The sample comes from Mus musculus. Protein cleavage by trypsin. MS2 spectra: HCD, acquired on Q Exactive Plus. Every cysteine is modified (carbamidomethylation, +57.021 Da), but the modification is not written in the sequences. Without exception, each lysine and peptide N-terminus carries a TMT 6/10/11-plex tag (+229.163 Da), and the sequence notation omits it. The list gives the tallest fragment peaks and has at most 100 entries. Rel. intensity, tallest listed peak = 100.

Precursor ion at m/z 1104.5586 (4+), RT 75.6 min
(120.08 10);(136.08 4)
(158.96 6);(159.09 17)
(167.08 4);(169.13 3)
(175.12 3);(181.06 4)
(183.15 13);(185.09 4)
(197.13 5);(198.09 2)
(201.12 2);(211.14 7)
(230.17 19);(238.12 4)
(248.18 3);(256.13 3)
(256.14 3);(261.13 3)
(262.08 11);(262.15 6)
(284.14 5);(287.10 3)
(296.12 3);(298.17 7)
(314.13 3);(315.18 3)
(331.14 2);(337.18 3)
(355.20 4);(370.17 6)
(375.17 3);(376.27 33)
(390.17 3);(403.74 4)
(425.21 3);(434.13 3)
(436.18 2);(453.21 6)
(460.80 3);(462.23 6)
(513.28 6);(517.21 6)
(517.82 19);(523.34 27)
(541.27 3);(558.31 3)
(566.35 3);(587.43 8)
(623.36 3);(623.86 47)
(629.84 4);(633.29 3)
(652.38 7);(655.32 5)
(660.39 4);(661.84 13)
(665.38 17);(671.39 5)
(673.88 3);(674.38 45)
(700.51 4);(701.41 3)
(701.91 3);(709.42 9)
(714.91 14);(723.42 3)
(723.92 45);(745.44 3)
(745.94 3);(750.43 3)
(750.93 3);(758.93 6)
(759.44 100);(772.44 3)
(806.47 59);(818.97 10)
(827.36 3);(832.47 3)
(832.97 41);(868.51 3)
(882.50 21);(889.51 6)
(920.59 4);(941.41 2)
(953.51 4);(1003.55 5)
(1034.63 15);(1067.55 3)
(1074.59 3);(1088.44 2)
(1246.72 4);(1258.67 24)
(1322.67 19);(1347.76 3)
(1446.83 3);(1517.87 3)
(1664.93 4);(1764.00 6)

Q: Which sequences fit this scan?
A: KIGYNPDTVAFVPISGWNGDNM[+15.9949]LEPSANM[+15.9949]PWFK (prob. 99%)

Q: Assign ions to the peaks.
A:
ion	m/z
b(10)^2	759.44
y(4)	806.47
b(7)^2	623.86
b(9)^2	723.92
b(8)^2	674.38
b(11)^2	832.97
y(1)	376.27
y(2)	523.34
y(9)-CH4SO	1258.67
b(12)^2	882.50
cleaved tag	230.17
y(9)	1322.67
b(5)^2	517.82
b(8)-H2O^2	665.38
immonium W	159.09
b(5)	1034.63
b(9)-H2O^2	714.91
y(9)^2	661.84
int. PI-CO	183.15
int. NM[+15.9949]	262.08
immonium F	120.08
y(3)	709.42
b(1)	587.43
int. PI	211.14
int. PIS	298.17
int. PSANM[+15.9949]	517.21
int. PSAN	370.17
y(5)-CH4SO	889.51
b(12)	1764.00
int. PW	284.14
int. PISGWN	655.32
y(6)-CH4SO	1003.55
int. VP	197.13
y(9)-CH4SO^2	629.84
immonium Y	136.08
b(7)	1246.72
b(11)	1664.93
b(2)	700.51
int. PS-H2O	167.08
y(5)	953.51
int. PISG	355.20
y(4)^2	403.74
int. PS	185.09
b(4)	920.59
int. PSA-H2O	238.12
y(6)	1067.55
int. M[+15.9949]L	261.13
int. VP-CO	169.13
int. PISGW	541.27
y(7)-CH4SO	1074.59
b(10)	1517.87
int. PW-CO	256.14
b(10)-NH3^2	750.93
int. PSA	256.13
b(4)^2	460.80
int. PDT	314.13
b(8)	1347.76
b(9)	1446.83
b(10)-H2O^2	750.43
int. YNP	375.17
int. NGD	287.10
int. M[+15.9949]LE	390.17
b(6)^2	566.35
int. PDT-H2O	296.12
int. GDNM[+15.9949]	434.13
int. TV	201.12
int. SGW	331.14